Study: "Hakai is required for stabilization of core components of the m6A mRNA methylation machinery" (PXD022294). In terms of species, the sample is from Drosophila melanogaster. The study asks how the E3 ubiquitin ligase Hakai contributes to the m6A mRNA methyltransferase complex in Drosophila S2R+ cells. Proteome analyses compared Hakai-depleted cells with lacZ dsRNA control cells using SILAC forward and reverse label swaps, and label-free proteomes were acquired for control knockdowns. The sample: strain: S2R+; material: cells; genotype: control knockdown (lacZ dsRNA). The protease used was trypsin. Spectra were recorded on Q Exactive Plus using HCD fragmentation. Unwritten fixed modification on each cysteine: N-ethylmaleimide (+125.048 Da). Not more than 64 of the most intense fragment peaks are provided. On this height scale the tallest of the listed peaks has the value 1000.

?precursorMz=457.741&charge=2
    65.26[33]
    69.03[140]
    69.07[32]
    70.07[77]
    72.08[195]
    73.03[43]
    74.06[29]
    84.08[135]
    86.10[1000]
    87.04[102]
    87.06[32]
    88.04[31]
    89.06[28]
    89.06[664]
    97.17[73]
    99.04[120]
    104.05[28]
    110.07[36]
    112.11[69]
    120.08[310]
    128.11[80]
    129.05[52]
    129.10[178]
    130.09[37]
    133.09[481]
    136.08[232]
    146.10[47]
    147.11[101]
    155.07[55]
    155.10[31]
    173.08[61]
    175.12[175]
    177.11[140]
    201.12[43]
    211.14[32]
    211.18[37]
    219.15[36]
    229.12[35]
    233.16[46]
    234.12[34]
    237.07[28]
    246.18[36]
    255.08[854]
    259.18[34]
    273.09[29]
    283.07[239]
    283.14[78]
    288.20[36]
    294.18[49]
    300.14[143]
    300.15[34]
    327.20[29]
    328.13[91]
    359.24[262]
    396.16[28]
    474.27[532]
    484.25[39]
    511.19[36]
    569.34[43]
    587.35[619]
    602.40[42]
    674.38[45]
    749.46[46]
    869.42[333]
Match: CVLDALR (confidence 98%)
Elemental formula: C39H67N11O12S
Monoisotopic mass: 913.4691 Da
Cleavages seen: 5 of 6
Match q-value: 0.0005
Neutral mass: 913.467 Da
Annotated peaks: y1 (175.12) | y2 (288.20) | y3 (359.24) | y4 (474.27) | y5 (587.35) | y5++ (294.18) | b2 (328.13) | y5-H2O (569.34) | a2 (300.14) | LDA internal (300.15) | immonium V (72.08) | immonium L/I (86.10) | immonium D (88.04)